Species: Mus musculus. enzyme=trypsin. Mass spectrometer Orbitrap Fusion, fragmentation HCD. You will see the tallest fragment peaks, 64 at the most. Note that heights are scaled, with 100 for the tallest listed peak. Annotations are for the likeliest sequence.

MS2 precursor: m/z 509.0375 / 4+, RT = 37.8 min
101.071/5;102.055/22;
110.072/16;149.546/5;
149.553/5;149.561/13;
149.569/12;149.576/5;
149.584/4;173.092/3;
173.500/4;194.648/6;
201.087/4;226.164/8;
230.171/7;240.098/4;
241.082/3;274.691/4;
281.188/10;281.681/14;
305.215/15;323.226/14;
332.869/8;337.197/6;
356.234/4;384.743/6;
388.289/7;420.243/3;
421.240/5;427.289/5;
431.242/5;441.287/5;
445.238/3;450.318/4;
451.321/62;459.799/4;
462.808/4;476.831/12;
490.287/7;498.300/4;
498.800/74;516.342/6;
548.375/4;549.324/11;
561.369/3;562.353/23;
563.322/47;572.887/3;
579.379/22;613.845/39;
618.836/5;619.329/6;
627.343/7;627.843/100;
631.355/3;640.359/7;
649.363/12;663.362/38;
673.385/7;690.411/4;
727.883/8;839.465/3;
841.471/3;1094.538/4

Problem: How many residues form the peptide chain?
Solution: Its length is 12 residues.

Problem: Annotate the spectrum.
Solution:
y1	451.321
y1²⁺	226.164
y2	579.379
b3²⁺	356.234
b4²⁺	384.743
b5²⁺	441.287
b6²⁺	498.800
b6³⁺	332.869
b7²⁺	563.322
b8²⁺	627.843
b9²⁺	663.362
b10²⁺	727.883
y2-H2O	561.369
y2-NH3	562.353
y2-NH3²⁺	281.681
y3-H2O	690.411
b6-NH3²⁺	490.287
b8-H2O²⁺	618.836
b8-NH3²⁺	619.329
internal-EA-CO	173.092
internal-EA	201.087
immonium Q	101.071
immonium E	102.055
immonium H	110.072
cleaved tag	305.215

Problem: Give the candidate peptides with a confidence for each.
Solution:
* (+304.21)-RLHGLDEEAEQK(+304.21) (99%)